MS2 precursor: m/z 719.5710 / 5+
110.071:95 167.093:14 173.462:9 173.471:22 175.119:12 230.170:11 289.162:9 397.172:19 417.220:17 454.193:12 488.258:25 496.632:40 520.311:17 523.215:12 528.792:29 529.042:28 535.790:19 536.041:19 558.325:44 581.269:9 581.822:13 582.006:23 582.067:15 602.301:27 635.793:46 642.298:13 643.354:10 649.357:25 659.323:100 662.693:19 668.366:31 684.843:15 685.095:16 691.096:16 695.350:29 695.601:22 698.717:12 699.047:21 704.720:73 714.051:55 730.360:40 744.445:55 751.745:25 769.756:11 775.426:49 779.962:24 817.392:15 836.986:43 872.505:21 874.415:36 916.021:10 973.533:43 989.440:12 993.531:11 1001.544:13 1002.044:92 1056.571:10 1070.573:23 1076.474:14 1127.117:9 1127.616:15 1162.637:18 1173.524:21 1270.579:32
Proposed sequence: [TMT6plex]-K[TMT6plex]K[TMT6plex]EGGAGGDANASDGHLAPPSDGSAGNAQNR
Reliability: 99%
Formula: C139[13C]12H244N45[15N]3O53
Error: -0.0 ppm
Explained intensity: 73%
Bond coverage: 22 of 30
Taxon: Chaetomium thermophilum
Neutral mass: 3592.819 Da
Order taken from the database: K1-D9
Ion assignments:
y1	175.119
y2	289.162
y3	417.220
y4	488.258
y5	602.301
y6	659.323
y7	730.360
y8	817.392
y9	874.415
y10	989.440
y11	1076.474
y12	1173.524
y13	1270.579
y13²⁺	635.793
b9²⁺	744.445
b9³⁺	496.632
b10²⁺	779.962
b10³⁺	520.311
b11²⁺	836.986
b11³⁺	558.325
b12²⁺	872.505
b12³⁺	582.006
b13²⁺	916.021
b14²⁺	973.533
b14³⁺	649.357
b15²⁺	1002.044
b15³⁺	668.366
b16²⁺	1070.573
b16³⁺	714.051
b17²⁺	1127.117
b17³⁺	751.745
b18²⁺	1162.637
b18³⁺	775.426
y6-NH3	642.298
b15-NH3²⁺	993.531
internal PPSD	397.172
internal PPSDG	454.193
H immonium	110.071
tag ion	230.170
b17²⁺ M+1	1127.616

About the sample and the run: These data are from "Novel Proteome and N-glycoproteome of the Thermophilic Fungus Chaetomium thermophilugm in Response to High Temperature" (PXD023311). Sample from Thermochaetoides thermophila. The sample: strain: CGMCC 3.17990; material: mycelium; medium: CCM medium; time: 3 days growth; temperature: 30, 50 and 55 °C mixed in one TMT set; fraction: 3. Digestion: trypsin. MS2 spectra: HCD, acquired on Q Exactive Plus.